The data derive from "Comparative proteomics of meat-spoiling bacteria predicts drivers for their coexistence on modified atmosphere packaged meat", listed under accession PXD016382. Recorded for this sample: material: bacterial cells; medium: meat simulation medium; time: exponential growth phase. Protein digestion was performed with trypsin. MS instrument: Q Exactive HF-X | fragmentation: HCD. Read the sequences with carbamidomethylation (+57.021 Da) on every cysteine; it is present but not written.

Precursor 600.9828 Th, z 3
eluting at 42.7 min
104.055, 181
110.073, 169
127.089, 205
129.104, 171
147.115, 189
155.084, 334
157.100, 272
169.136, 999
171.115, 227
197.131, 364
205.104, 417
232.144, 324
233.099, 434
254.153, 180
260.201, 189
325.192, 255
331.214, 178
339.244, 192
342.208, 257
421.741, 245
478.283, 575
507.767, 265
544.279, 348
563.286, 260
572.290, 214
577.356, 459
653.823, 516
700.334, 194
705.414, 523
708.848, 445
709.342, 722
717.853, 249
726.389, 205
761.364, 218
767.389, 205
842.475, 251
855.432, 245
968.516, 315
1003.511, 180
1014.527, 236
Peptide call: LGPVQYEGN[+0.9840]HQVFVGR (very likely)
Precursor error: +17.2 ppm
Intensity explained: 74%
Cleavages seen: 12 of 15
Peak identities:
232.14,y2
331.21,y3
478.28,y4
577.36,y5
705.41,y6
842.48,y7
421.74,y7^2
1014.53,y9
507.77,y9^2
572.29,y10^2
653.82,y11^2
717.85,y12^2
767.39,y13^2
544.28,y14^3
171.12,b2
563.29,y10-18^2
708.85,y12-18^2
709.34,y12-17^2
127.09,internal-GP-28
129.10,internal-VG-28
155.08,internal-GP
157.10,internal-VG
169.14,internal-PV-28
197.13,internal-PV
254.15,internal-GPV
325.19,internal-PVQ
110.07,imm. H